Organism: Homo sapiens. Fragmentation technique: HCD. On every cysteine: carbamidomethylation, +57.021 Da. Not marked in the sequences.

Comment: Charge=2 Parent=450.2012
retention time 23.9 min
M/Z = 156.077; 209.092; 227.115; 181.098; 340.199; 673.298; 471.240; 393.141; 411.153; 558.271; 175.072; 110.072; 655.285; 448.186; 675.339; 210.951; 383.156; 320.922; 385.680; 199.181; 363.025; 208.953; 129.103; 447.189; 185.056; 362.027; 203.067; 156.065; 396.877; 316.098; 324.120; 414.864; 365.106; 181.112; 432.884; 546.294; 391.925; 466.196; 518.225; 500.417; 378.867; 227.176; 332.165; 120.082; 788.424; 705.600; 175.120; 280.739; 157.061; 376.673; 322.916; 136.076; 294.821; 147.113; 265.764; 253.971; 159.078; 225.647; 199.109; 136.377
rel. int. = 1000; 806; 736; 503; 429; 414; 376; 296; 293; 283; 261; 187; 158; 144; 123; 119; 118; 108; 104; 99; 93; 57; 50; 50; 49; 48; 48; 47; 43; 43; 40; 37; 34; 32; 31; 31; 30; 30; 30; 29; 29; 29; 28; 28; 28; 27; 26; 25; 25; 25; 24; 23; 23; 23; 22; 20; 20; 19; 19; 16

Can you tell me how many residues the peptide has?
It contains 8 residues.

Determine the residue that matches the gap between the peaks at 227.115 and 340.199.
A residue mass of 113.084, that of leucine or isoleucine (L/I), matches the observed gap of 113.084.

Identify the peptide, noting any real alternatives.
EPDSMLAH, very high

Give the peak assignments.
110.072: H immonium | 156.077: y1 | 175.072: int(DS-CO) | 185.056: int(DS-H2O) | 199.109: a2 | 203.067: int(DS) | 209.092: b2-H2O | 227.115: y2 | 324.120: b3-H2O | 332.165: int(SML) | 340.199: y3 | 376.673: y7-H2O++ | 385.680: y7++ | 411.153: b4-H2O | 447.189: int(DSML) | 471.240: y4 | 558.271: y5

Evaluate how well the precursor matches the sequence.
Calculation gives m/z 450.2000, hence an error of +2.6 ppm.

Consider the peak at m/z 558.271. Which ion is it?
The ion at m/z 558.271 is y5, corresponding to the last 5 residues (SMLAH), charge 1+.

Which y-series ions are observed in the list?
y1, y2, y3, y4, y5 and y7.